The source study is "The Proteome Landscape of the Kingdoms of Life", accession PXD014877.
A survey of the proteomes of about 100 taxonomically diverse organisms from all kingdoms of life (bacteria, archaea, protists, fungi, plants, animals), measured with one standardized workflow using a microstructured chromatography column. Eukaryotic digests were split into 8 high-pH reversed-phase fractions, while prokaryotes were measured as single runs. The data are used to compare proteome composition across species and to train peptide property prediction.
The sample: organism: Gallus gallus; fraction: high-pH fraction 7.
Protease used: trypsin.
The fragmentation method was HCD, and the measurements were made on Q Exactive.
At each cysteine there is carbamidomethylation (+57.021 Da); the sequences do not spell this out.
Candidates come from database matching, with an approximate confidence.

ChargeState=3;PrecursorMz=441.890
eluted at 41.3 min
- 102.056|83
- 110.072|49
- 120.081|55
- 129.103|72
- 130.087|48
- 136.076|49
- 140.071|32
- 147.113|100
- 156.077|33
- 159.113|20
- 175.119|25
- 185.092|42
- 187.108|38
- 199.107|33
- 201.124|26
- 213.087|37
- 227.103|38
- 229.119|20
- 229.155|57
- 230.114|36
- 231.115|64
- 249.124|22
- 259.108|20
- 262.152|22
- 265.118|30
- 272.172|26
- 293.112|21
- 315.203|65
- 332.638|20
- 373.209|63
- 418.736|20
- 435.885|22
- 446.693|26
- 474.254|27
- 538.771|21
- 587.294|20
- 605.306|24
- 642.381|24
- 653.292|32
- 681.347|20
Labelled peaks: y1 +K = 147.113 | y3 +PA = 315.203 | y6 +VEV = 642.381 | y8++ +GH = 418.736 | b2 +QT = 230.114 | y1-H2O = 129.103 | y1-NH3 = 130.087 | y2-NH3 = 201.124 | y9-H2O++ = 474.254 | y10-H2O++ = 538.771 | b2-NH3 = 213.087 | b6-H2O++ = 332.638 | b8-H2O++ = 446.693 | precursor-H2O+++ = 435.885 | imm E = 102.056 | imm H = 110.072
Rank 1: QTEEGHVEVPAK
Confidence in the match: fairly high, 90%
Molecular formula: C56H90N16O21; Calculated monoisotopic mass: 1322.6466 Da; Intensity explained: 46%; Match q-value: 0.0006; Organism: Gallus gallus; Neutral mass: 1322.648 Da; Residues the ladder does not order: Q1-T2, G5-H6, V7-V9, P10-A11